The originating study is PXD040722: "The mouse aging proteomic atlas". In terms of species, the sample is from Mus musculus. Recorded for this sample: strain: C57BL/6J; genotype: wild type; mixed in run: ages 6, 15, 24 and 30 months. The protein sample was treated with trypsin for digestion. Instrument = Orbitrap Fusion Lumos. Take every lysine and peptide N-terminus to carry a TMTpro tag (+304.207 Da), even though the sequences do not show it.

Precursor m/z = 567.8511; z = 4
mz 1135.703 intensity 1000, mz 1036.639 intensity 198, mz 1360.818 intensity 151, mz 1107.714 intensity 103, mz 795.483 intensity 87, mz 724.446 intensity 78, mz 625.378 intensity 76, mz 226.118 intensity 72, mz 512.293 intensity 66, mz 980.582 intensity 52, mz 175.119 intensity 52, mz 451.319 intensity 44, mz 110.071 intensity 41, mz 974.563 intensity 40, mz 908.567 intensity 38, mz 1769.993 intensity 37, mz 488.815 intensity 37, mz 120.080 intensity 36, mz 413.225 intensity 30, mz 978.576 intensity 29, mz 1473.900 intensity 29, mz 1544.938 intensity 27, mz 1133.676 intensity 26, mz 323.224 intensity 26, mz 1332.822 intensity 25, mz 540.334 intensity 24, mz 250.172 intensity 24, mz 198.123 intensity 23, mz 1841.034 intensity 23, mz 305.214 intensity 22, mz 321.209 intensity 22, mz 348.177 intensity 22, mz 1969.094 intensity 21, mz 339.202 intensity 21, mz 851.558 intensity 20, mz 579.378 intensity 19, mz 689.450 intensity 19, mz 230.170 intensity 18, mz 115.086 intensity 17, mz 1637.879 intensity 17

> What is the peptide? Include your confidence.
1. KNQGVPQIAVLVTHR | secure, 99%

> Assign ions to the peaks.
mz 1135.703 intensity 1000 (b5), mz 1036.639 intensity 198 (b4), mz 1360.818 intensity 151 (b7), mz 1107.714 intensity 103 (a5), mz 795.483 intensity 87 (y7), mz 724.446 intensity 78 (y6), mz 625.378 intensity 76 (y5), mz 226.118 intensity 72 (internal PQ), mz 512.293 intensity 66 (y4), mz 980.582 intensity 52 (?), mz 175.119 intensity 52 (y1), mz 451.319 intensity 44 (?), mz 110.071 intensity 41 (imm(H)), mz 974.563 intensity 40 (?), mz 908.567 intensity 38 (y8), mz 1769.993 intensity 37 (?), mz 488.815 intensity 37 (?), mz 120.080 intensity 36 (?), mz 413.225 intensity 30 (y3), mz 978.576 intensity 29 (?), mz 1473.900 intensity 29 (b8), mz 1544.938 intensity 27 (b9), mz 1133.676 intensity 26 (y10), mz 323.224 intensity 26 (?), mz 1332.822 intensity 25 (a7), mz 540.334 intensity 24 (?), mz 250.172 intensity 24 (?), mz 198.123 intensity 23 (internal PQ-CO), mz 1841.034 intensity 23 (?), mz 305.214 intensity 22 (intact tag), mz 321.209 intensity 22 (?), mz 348.177 intensity 22 (?), mz 1969.094 intensity 21 (?), mz 339.202 intensity 21 (internal PQI), mz 851.558 intensity 20 (b2), mz 579.378 intensity 19 (?), mz 689.450 intensity 19 (?), mz 230.170 intensity 18 (?), mz 115.086 intensity 17 (?), mz 1637.879 intensity 17 (?)

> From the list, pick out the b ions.
b2, b4, b5, b7, b8 and b9.

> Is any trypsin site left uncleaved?
1 skipped, after K1.

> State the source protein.
Collagen alpha-6(VI) chain (Col6a6, Q8C6K9), residues 327 to 341.